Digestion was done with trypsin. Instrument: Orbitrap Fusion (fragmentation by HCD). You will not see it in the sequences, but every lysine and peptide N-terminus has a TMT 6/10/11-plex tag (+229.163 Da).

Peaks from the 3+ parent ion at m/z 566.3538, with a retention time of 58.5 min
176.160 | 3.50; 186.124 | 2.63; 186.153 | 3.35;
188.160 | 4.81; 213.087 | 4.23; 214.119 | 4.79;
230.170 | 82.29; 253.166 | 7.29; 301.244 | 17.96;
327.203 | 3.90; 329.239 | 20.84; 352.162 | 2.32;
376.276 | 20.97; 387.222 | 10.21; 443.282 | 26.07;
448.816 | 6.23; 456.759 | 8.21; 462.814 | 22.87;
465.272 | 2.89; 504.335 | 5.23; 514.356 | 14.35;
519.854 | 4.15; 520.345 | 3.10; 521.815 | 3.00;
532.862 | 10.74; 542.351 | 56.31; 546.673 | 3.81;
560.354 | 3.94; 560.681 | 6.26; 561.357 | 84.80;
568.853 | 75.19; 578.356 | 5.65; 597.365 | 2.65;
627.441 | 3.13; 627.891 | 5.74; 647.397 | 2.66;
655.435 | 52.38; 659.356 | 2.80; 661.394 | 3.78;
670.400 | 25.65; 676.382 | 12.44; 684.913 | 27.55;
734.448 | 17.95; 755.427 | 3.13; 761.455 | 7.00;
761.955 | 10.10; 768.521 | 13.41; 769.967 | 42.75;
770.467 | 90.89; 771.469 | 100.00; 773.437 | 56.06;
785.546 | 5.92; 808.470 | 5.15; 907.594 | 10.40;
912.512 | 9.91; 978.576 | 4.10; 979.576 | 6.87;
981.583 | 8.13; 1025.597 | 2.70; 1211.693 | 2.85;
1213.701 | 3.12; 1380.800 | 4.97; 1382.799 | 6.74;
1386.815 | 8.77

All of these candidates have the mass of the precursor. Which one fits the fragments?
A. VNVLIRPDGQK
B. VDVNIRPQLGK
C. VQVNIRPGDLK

VNVLIRPDGQK, option A.

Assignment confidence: 0.99
Interpreted peaks:
186.124	NV-CO internal
213.087	PD internal
214.119	NV internal
230.170	whole tag
301.244	a1
327.203	NVL internal
329.239	b1
376.276	y1
387.222	y5^2
443.282	b2
456.759	y6-NH3^2
462.814	b6^2
465.272	y6^2
504.335	y2
514.356	a3
521.815	y7^2
542.351	b3
560.354	precursor-H2O^3
560.681	precursor-NH3^3
561.357	y3
568.853	b8^2
578.356	y8^2
597.365	b9^2
627.441	a4
627.891	y9^2
655.435	b4
659.356	y4-NH3
661.394	b10^2
676.382	y4
684.913	y10^2
755.427	y5-H2O
768.521	b5
773.437	y5
907.594	b6-NH3
912.512	y6-NH3
1025.597	y7-NH3